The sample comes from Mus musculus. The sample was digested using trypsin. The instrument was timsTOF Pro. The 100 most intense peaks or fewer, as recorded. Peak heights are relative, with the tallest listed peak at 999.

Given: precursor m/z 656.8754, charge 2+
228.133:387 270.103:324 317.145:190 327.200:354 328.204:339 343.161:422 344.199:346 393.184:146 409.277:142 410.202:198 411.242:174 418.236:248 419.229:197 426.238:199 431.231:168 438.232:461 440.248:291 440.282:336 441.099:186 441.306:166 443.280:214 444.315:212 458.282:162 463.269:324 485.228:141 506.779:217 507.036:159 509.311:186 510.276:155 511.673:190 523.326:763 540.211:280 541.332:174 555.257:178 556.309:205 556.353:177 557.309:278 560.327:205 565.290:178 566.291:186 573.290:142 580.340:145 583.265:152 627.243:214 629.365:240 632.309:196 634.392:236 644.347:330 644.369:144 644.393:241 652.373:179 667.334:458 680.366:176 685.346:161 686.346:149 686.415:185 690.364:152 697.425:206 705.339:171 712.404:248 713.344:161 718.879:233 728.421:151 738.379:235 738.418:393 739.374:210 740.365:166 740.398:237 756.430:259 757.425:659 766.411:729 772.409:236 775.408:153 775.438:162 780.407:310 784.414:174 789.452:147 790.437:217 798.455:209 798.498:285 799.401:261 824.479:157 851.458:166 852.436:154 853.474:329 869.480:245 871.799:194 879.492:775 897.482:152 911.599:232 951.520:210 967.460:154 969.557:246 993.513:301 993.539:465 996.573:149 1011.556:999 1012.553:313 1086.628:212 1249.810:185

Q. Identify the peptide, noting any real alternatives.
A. NIVLTQSPASLAV
Estimated confidence: very strong, 99%
Alternative assignments: none found

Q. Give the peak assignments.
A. 1011.556 -> b10, 523.326 -> b5-18, 993.539 -> b10-18, 343.161 -> internal SPAS, 738.418 -> b7-18, 228.133 -> b2, 327.200 -> b3, 440.282 -> b4, 853.474 -> b8, 1012.553 -> b10 iso1, 440.248 -> internal PASLA, 756.430 -> b7, 772.409 -> y8, 317.145 -> internal TQS, 652.373 -> b6-17, 541.332 -> b5, 644.369 -> y7

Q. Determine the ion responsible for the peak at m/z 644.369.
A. m/z 644.369 is labelled y7, which refers to the last 7 residues (SPASLAV), charge 1+.

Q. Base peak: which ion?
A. It is b10 at m/z 1011.556: the first 10 residues (NIVLTQSPAS), charge 1+.

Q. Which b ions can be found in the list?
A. b2, b3, b4, b5, b7, b8 and b10.